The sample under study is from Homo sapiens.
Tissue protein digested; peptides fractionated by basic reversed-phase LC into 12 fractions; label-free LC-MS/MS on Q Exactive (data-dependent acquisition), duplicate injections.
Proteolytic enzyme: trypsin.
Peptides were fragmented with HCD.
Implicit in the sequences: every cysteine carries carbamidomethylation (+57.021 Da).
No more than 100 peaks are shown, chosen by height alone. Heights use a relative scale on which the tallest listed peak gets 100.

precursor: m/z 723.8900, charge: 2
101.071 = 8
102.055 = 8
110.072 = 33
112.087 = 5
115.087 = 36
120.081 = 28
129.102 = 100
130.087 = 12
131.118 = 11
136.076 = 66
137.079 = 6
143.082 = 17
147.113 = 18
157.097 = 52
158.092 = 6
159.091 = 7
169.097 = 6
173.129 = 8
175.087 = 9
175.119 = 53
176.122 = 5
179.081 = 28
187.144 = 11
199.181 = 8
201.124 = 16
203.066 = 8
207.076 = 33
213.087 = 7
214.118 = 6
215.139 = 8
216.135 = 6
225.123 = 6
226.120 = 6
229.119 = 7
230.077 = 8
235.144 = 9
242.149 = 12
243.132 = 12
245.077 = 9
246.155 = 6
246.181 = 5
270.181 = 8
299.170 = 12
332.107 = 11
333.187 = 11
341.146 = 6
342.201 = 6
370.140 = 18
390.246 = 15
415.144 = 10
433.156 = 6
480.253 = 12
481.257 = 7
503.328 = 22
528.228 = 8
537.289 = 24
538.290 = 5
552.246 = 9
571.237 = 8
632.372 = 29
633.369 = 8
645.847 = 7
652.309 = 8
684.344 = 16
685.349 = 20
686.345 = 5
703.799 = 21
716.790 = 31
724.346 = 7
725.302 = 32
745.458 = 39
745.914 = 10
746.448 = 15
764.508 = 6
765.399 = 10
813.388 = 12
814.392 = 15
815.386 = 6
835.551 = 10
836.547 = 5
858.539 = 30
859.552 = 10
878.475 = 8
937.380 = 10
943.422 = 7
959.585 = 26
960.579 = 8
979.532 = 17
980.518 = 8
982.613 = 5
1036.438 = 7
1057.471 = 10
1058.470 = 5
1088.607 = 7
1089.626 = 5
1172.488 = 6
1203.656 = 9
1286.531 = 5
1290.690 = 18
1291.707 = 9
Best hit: (carb)-LSDETLLEISKR
Certainty: 90%
Mods: carbamylation on the N-terminus; Formula: C61H107N17O23; Monoisotopic mass: 1445.7726 Da; Precursor error: -4.9 ppm; Explained intensity: 33%; Source protein: Hexokinase-2 (HK2, P52789); Position in protein: 31-42
Labelled peaks: 175.119 y1, 390.246 y3, 503.328 y4, 632.372 y5, 745.458 y6, 858.539 y7, 959.585 y8, 1203.656 y10, 1290.690 y11, 645.847 y11++, 157.097 b1, 158.092 y1-NH3, 226.120 b2-H2O, 341.146 b3-H2O, 571.237 b5-H2O, 129.102 a1, 216.135 a2, 332.107 int(SDE), 433.156 int(SDET), 102.055 immonium E, 112.087 immonium R-NH3, 176.122 y1 iso1, 633.369 y5 iso1